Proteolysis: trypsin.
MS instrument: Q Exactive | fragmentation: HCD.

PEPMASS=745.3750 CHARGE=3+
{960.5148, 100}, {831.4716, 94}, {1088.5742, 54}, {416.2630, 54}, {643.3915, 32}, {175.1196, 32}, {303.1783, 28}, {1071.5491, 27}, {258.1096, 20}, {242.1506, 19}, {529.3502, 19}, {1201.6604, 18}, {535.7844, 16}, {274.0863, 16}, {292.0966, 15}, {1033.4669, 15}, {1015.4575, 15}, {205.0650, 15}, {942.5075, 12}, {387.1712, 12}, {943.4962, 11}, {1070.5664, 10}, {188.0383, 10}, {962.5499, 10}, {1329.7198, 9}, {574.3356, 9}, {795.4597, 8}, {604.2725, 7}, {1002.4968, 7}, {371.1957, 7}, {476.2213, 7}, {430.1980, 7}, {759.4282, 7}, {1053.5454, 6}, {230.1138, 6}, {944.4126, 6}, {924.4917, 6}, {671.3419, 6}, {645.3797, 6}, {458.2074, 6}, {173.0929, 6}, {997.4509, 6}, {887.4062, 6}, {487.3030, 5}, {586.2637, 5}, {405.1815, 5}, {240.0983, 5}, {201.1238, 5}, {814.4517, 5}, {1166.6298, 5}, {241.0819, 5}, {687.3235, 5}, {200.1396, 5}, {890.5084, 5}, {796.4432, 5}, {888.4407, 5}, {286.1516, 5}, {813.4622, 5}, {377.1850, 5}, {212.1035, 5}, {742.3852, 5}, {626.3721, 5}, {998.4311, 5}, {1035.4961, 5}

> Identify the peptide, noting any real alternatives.
GM(+15.99)SLAQTAEGALQESTNILQR
Confidence in the match: 99%
Alternatives: none close

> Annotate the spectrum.
mz,ion
175.1196,y1
303.1783,y2
416.2630,y3
529.3502,y4
643.3915,y5
831.4716,y7
960.5148,y8
1088.5742,y9
1201.6604,y10
1329.7198,y12
205.0650,b2
292.0966,b3
405.1815,b4
476.2213,b5
604.2725,b6
1033.4669,b11
286.1516,y2-NH3
813.4622,y7-H2O
814.4517,y7-NH3
942.5075,y8-H2O
943.4962,y8-NH3
1070.5664,y9-H2O
1071.5491,y9-NH3
535.7844,y9-H2O++
274.0863,b3-H2O
387.1712,b4-H2O
458.2074,b5-H2O
586.2637,b6-H2O
944.4126,b10-H2O
1015.4575,b11-H2O
377.1850,a4
173.0929,TA internal
201.1238,SL internal
212.1035,QT-H2O internal
230.1138,QT internal
240.0983,QE-H2O internal
242.1506,LQ internal
258.1096,QE internal
371.1957,LQE internal
430.1980,QTAE internal

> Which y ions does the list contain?
y1, y2, y3, y4, y5, y7, y8, y9, y10 and y12.